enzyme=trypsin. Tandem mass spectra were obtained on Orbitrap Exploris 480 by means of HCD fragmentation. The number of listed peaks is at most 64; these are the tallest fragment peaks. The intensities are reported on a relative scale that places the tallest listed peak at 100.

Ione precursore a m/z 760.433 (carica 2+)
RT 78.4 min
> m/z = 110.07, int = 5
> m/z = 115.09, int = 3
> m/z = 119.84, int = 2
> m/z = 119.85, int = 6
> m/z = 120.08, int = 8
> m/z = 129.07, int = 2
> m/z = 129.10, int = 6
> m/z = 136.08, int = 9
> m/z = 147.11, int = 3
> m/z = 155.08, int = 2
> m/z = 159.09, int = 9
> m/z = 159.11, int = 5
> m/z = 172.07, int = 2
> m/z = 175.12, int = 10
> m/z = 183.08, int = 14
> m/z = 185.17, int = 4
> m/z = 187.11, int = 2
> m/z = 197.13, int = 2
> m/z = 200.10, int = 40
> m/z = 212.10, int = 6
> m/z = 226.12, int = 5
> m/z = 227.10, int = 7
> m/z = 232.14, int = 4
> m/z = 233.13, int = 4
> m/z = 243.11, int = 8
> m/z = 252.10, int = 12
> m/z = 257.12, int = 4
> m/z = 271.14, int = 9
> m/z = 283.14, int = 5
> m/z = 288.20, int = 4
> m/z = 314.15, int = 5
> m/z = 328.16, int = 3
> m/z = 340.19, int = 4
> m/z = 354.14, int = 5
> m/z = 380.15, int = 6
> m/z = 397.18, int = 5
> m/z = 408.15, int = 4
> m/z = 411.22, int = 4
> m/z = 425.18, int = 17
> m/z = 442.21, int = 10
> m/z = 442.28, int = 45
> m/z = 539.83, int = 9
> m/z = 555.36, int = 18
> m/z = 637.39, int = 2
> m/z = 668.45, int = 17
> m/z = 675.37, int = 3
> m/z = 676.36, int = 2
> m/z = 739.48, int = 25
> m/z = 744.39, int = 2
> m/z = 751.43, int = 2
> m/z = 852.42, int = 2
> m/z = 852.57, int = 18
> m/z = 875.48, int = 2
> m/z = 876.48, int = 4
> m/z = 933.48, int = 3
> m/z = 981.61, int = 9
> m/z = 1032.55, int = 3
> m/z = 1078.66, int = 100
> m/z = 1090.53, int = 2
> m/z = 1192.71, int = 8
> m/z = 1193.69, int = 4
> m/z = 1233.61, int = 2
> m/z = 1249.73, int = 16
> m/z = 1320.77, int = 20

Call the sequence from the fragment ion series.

The neutral mass of the precursor (m/z 760.433, 2+) is 1518.851 Da.

y series, C-terminal residue first, counted from water plus a proton (19.018):
y1 175.12: +156.10 = R
y2 232.14: +57.02 = G
y4 442.28: +210.14 = a gap that may be L/I + P (this step gives no order)
y5 555.36: +113.08 = L/I
y6 668.45: +113.09 = L/I
y7 739.48: +71.03 = A
y8 852.57: +113.09 = L/I
y9 981.61: +129.04 = E
y10 1078.66: +97.05 = P
y11 1192.71: +114.05 = N
y12 1249.73: +57.02 = G
y13 1320.77: +71.04 = A
How far from the last y ion to MH+? 199.09 = a gap that may be A + Q (this step gives no order)

Stepping through the b ions from the N-terminus, beginning from a proton (1.007):
b2 200.10: +199.09 = a gap that may be A + Q (this step gives no order)
b3 271.14: +71.04 = A
b4 328.16: +57.02 = G
b5 442.21: +114.05 = N
b? 852.42: +410.21 = an unassigned stretch

The steps fix {199.09}AGNPELALL{210.14}GR, where a mass stands for residues that they leave open. L = Leu or Ile.

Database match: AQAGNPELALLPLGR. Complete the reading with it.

AQ weighs 199.096, for the gap of 199.09.
PL weighs 210.137, for the gap of 210.14.
Calculated mass 1518.852 Da; observed 1518.851 Da.

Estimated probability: 0.99
Identified fragments: 175.12 y(1); 232.14 y(2); 442.28 y(4); 555.36 y(5); 668.45 y(6); 739.48 y(7); 852.57 y(8); 981.61 y(9); 1078.66 y(10); 539.83 y(10)++; 1192.71 y(11); 1249.73 y(12); 1320.77 y(13); 200.10 b(2); 271.14 b(3); 328.16 b(4); 442.21 b(5); 852.42 b(9); 183.08 b(2)-NH3; 425.18 b(5)-NH3; 751.43 p-H2O++; 129.07 internal-AG; 172.07 internal-GN; 212.10 internal-NP; 227.10 internal-PE; 243.11 internal-AGN; 257.12 internal-QAG; 340.19 internal-PEL; 411.22 internal-PELA